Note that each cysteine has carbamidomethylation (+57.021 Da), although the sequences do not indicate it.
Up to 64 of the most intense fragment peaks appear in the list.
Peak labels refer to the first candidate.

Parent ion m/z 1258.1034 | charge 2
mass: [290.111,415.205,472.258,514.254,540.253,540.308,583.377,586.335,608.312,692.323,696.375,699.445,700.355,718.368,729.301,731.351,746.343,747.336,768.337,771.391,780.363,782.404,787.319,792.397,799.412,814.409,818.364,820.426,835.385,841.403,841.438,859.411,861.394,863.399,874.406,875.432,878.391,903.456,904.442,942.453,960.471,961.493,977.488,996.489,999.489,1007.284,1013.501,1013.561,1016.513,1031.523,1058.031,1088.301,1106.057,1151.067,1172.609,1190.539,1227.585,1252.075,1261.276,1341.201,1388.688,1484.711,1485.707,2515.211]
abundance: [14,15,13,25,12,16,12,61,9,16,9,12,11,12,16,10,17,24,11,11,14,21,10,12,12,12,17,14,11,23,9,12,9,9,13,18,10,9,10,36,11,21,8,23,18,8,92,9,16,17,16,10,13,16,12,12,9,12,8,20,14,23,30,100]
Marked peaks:
586.335: y5
903.456: y8
1484.711: y14
1151.067: y22++
514.254: b5
746.343: b7
859.411: b8
960.471: b9
1031.523: b10
472.258: y4-NH3
700.355: y6-NH3
841.403: b8-H2O
942.453: b9-H2O
1013.501: b10-H2O
2515.211: precursor
1485.707: y14 isotope
Putative IDs: {"DVAIDMTLTAPGCPVAGEMPGWVK": "90%"}
PTMs: only the fixed ones
Calculated monoisotopic mass: 2514.1957 Da
Precursor mass error: -1.4 ppm
Explained intensity: 44%
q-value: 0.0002
Neutral mass: 2514.192 Da
Order not shown by the fragments: D1-V2, A3-D5, M6-T7, P11-A16, G17-M19, P20-K24

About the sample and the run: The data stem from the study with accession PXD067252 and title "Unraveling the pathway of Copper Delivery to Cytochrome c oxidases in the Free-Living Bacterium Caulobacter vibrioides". Taxon: Caulobacter vibrioides NA1000. Sample conditions: strain: NA1000; material: whole cells. The sample was digested using trypsin. Analysis was carried out on timsTOF Pro.